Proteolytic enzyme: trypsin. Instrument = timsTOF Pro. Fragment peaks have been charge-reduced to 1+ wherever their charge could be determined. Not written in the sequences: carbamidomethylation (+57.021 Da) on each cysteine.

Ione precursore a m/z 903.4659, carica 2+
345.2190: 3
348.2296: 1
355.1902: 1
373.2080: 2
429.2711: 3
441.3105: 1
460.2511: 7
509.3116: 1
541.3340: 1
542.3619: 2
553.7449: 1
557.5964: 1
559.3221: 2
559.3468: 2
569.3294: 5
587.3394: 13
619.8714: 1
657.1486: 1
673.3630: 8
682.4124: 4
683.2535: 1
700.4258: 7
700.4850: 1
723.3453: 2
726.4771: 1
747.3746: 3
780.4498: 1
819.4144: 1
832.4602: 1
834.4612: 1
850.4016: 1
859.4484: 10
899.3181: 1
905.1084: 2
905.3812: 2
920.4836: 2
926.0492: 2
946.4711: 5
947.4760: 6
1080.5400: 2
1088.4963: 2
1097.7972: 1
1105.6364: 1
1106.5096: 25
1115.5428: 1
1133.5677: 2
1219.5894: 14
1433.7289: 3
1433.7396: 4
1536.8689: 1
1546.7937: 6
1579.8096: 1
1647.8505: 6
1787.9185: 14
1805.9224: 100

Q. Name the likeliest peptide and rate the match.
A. SATLK(hib)ICSWNVDGLR, probability 0.90

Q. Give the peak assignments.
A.
- 1805.92: precursor
- 1106.51: y(9)
- 1219.59: y(10)
- 587.34: b(5)
- 859.45: y(7)
- 673.36: y(6)
- 460.25: y(4)
- 700.43: b(6)
- 947.48: b(8)
- 1647.85: y(13)
- 1546.79: y(12)
- 569.33: b(5)-H2O
- 946.47: y(8)
- 682.41: b(6)-H2O
- 345.22: y(3)
- 1433.73: y(11)
- 429.27: TLK(hib) internal
- 559.32: y(5)
- 1133.57: b(9)
- 373.21: b(4)
- 559.35: a(5)
- 1088.50: y(9)-H2O
- 1115.54: b(9)-H2O
- 441.31: LK(hib)I internal

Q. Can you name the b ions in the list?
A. b4, b5, b6, b8 and b9.